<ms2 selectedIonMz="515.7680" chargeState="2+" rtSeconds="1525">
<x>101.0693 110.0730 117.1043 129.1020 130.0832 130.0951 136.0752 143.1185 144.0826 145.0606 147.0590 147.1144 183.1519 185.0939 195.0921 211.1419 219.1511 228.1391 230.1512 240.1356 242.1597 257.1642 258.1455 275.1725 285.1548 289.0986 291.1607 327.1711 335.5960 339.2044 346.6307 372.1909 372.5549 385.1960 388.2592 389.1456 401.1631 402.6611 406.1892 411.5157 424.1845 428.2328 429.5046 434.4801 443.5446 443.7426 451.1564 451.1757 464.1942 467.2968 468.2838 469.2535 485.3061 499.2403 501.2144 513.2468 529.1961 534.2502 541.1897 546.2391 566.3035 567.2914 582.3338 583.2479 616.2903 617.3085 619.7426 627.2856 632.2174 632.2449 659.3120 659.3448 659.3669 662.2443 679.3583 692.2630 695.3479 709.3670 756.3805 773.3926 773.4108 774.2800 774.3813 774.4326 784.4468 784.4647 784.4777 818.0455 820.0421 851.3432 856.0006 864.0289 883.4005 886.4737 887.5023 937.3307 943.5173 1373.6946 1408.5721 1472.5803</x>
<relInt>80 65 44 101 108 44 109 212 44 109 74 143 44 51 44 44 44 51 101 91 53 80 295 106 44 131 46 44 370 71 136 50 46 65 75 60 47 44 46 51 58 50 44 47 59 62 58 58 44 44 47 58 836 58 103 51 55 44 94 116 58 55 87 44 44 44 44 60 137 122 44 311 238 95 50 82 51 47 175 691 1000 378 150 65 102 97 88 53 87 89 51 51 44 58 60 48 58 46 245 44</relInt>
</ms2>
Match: SGINC(+71.04)PIQK
Probability: 90%
PTMs: propionamide on C5
Molecular formula: C43H75N13O14S
Theoretical neutral mass: 1029.5277 Da
Precursor error: -6.1 ppm
Matched intensity: 34%
Cleavages seen: 8 of 8
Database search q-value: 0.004
Observed mass: 1029.521 Da
Residues the ladder does not order: none
Peak annotations: y4 at 485.3061, y6 at 773.3926, y5 at 659.3448, b3 at 258.1455, b7 at 756.3805, y1 at 147.1144, b5 at 546.2391, b2 at 145.0606, y2 at 275.1725, y1-H2O at 129.1020, a3 at 230.1512, b3-H2O at 240.1356, y3 at 388.2592, int(PIQ) at 339.2044, y7 2+ at 443.7426, y7 at 886.4737, y8 at 943.5173, int(C(+71.04)PIQ) at 513.2468, b4 at 372.1909, y4-NH3 at 468.2838, int(GIN) at 285.1548, y4-H2O at 467.2968

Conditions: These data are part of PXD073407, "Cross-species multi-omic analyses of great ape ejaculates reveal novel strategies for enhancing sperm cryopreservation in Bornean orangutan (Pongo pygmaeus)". The study's record names Pan troglodytes and Pongo pygmaeus. The sample: material: seminal plasma. The protease used was trypsin. Instrument of acquisition: Orbitrap Fusion.